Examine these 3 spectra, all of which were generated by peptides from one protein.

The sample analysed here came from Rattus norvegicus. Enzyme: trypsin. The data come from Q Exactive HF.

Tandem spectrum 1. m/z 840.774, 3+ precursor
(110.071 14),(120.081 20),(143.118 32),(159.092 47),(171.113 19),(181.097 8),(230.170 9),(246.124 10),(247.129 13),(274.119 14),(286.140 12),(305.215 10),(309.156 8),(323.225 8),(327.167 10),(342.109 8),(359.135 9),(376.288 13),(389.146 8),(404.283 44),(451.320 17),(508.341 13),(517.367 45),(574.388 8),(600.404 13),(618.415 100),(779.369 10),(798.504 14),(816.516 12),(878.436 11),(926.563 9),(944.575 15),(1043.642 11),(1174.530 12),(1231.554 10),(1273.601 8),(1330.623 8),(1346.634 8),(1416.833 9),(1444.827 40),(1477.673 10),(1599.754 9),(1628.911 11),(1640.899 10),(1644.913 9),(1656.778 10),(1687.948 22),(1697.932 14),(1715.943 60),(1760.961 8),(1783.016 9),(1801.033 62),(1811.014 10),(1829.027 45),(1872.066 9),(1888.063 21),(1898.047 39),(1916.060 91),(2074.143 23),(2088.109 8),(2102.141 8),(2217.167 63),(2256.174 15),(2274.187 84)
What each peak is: 247.129: y(2), 1346.634: y(12), 1477.673: y(13), 404.283: b(1), 517.367: b(2), 618.415: b(3), 816.516: b(5), 944.575: b(6), 1043.642: b(7), 1444.827: b(10), 1628.911: b(12), 1715.943: b(13), 1829.027: b(14), 1916.060: b(15), 2102.141: b(16), 2217.167: b(17), 2274.187: b(18), 286.140: y(3)-H2O, 600.404: b(3)-H2O, 798.504: b(5)-H2O, 926.563: b(6)-H2O, 1697.932: b(13)-H2O, 1811.014: b(14)-H2O, 1898.047: b(15)-H2O, 2256.174: b(18)-H2O, 376.288: a(1), 1416.833: a(10), 1687.948: a(13), 1801.033: a(14), 1888.063: a(15), 2074.143: a(16), 143.118: int. GL-CO, 171.113: int. GL, 246.124: int. SW-CO, 274.119: int. SW, 309.156: int. PTQ-H2O, 327.167: int. PTQ, 359.135: int. WDG, 389.146: int. SWD, 159.092: imm. W, 305.215: whole tag
Suggested sequence: [TMTpro]-VLTPTQVMNRPSSISWDGLD
Confidence in the match: very strong
Competing matches: nothing close

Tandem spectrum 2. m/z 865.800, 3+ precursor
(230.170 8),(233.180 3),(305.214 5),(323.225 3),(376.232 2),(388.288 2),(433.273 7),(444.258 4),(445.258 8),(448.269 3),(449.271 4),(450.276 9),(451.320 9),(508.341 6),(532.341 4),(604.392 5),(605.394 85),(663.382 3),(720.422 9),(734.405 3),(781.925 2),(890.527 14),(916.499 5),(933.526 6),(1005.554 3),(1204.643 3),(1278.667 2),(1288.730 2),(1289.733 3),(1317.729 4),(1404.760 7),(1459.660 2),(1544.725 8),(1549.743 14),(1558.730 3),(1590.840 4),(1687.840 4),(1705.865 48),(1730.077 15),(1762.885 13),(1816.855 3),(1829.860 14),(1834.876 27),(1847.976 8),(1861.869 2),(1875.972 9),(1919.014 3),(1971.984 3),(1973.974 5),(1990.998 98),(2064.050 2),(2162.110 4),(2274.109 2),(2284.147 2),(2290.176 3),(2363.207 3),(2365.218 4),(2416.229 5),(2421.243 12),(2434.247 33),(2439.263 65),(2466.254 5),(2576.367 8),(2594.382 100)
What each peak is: 451.320: y(1), 508.341: y(2), 605.394: y(3), 720.422: y(4), 890.527: y(6), 1005.554: y(7), 1278.667: y(9), 2064.050: y(16), 433.273: b(1), 532.341: b(2), 663.382: b(3), 933.526: b(5), 1204.643: b(8), 1317.729: b(9), 1404.760: b(10), 1590.840: b(11), 1705.865: b(12), 1762.885: b(13), 1875.972: b(14), 1990.998: b(15), 916.499: b(5)-NH3, 1687.840: b(12)-H2O, 1973.974: b(15)-NH3, 1289.733: a(9), 1847.976: a(14), 305.214: whole tag
Suggested sequence: [TMTpro]-QVMNRPSSISWDGLDPGK[TMTpro]
Confidence in the match: very strong
Competing matches: nothing close

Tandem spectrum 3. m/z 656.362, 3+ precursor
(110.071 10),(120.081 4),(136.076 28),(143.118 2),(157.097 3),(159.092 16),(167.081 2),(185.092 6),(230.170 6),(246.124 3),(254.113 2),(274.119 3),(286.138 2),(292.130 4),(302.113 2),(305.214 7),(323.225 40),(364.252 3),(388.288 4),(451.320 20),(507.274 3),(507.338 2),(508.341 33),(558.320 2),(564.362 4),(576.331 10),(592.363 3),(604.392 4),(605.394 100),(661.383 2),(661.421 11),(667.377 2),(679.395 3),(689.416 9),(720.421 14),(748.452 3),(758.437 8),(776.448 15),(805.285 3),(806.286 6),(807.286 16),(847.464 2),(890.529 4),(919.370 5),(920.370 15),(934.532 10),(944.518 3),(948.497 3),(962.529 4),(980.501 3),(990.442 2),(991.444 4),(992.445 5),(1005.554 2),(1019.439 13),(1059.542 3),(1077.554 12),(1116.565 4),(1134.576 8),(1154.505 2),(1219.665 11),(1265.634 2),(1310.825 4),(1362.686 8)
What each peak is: 451.320: y(1), 508.341: y(2), 605.394: y(3), 720.421: y(4), 890.529: y(6), 1005.554: y(7), 576.331: b(3), 689.416: b(4), 776.448: b(5), 962.529: b(6), 1077.554: b(7), 1134.576: b(8), 1362.686: b(10), 558.320: b(3)-H2O, 758.437: b(5)-H2O, 944.518: b(6)-H2O, 1059.542: b(7)-H2O, 1116.565: b(8)-H2O, 661.421: a(4), 748.452: a(5), 934.532: a(6), 246.124: int. SW-CO, 274.119: int. SW, 286.138: int. DGL, 302.113: int. WD, 159.092: imm. W, 305.214: whole tag
Suggested sequence: [TMTpro]-PSSISWDGLDPGK[TMTpro]
Confidence in the match: very strong
Competing matches: nothing close

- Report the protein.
  Phosphatidylethanolamine-binding protein 1 (Pebp1, P31044).

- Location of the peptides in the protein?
  VLTPTQVMNRPSSISWDGLD (40-59), QVMNRPSSISWDGLDPGK (45-62), PSSISWDGLDPGK (50-62).

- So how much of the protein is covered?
  23 of 187 residues; coverage 12%.